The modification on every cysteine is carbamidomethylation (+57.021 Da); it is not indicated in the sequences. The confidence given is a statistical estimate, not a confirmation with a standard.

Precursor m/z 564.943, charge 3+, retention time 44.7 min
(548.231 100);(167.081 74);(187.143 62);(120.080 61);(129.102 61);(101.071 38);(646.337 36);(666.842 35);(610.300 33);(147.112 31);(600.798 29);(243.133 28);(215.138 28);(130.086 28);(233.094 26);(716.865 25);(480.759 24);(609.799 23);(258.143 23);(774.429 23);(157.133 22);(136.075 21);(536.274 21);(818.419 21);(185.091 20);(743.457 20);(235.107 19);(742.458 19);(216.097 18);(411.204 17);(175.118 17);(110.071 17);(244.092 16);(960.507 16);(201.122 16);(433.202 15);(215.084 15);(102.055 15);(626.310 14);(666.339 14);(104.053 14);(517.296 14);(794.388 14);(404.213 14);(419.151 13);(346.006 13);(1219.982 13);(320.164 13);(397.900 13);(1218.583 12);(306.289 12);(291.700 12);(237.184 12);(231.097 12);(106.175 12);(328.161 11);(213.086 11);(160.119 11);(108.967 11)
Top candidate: EMTLEEWKEIQEK
Est. probability: 0.99
Chemical formula: C74H117N17O26S
Monoisotopic mass: 1691.8076 Da
Share of listed intensity explained: 38%
Cleavages seen: 9 of 12
From protein: Plasminogen activator inhibitor 1 RNA-binding protein-like isoform X1 (LOC116301688, A0A6P8IIE3)
Observed mass: 1691.807 Da
Stretches of unproven order: E1-M2, Q11-E12
Peak identities:
mz,ion
147.112,y1
404.213,y3
517.296,y4
646.337,y5
774.429,y6
960.507,y7
480.759,y7²⁺
1218.583,y9
609.799,y9²⁺
666.339,y10²⁺
716.865,y11²⁺
129.102,y1-H2O
130.086,y1-NH3
258.143,y2-H2O
536.274,y8-H2O²⁺
600.798,y9-H2O²⁺
102.055,a1
233.094,a2
101.071,Q immonium
104.053,M immonium
610.300,y9²⁺ isotope

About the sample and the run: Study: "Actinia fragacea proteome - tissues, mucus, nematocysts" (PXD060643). Origin (species): Actinia fragacea. Sample conditions: extract: SDT buffer protein extract, trypsin digest. Digestion of the proteins employed trypsin. The instrument was Q Exactive HF.